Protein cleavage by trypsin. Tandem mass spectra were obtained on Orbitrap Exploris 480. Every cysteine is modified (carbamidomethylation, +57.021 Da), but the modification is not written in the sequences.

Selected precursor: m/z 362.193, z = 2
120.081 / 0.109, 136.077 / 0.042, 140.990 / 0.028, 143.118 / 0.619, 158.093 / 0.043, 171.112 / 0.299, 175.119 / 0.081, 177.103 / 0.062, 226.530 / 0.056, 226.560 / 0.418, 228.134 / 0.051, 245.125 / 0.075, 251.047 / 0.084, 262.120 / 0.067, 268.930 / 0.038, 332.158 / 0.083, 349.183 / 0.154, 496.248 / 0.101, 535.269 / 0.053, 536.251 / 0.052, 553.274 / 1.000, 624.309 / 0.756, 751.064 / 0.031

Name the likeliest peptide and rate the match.
VAGFSSR (0.99)

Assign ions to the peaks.
553.274 = y5+; 624.309 = y6+; 143.118 = a2+; 171.112 = b2+; 349.183 = y3+; 120.081 = imm. F; 496.248 = y4+; 332.158 = y3-NH3+; 175.119 = y1+; 245.125 = y2-NH3+; 536.251 = y5-NH3+; 228.134 = b3+; 158.093 = y1-NH3+